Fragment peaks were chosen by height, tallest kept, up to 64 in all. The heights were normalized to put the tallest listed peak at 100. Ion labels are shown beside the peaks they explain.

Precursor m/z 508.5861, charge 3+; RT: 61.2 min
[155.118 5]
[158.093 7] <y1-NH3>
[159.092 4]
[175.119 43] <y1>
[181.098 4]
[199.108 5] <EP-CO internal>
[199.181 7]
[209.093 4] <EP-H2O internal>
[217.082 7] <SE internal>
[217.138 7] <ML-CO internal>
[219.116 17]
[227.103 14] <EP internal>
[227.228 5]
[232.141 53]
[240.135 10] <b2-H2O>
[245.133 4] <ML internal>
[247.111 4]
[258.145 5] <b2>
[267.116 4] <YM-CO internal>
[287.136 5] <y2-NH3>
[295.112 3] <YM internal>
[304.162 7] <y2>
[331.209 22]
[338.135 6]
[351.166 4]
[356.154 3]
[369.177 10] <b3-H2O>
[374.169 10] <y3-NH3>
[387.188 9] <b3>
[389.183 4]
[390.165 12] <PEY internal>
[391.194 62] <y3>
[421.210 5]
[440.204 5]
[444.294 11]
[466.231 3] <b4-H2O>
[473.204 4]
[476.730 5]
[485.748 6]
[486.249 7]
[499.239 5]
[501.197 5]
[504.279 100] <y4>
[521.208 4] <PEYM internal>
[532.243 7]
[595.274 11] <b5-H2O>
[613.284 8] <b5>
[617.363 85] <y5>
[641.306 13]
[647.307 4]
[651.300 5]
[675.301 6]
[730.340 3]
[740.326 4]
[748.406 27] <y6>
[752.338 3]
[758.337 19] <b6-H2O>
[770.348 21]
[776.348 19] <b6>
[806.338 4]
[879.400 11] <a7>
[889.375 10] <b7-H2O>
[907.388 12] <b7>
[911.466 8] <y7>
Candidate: EKEPEYMLLSER 99%
Formula: C66H106N16O23S
Precursor error: +1.8 ppm
Intensity explained: 67%
Cleavages seen: 9 of 11
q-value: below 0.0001

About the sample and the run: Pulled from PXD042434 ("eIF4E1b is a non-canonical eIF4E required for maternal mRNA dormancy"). organism=Danio rerio. The study asks how the germline-specific cap-binding protein eIF4E1b stores and represses maternal mRNAs in zebrafish. Interaction partners were identified by anti-GFP immunoprecipitation with mass spectrometry from oocytes and embryos expressing GFP-tagged eIF4E1b or eIF4E1c, with wild-type lysates as bead controls. TMT proteomics of embryo stages and proteomics of mutant gonads were also performed. The peptides come from proteins digested with trypsin. Fragment ions were generated by HCD.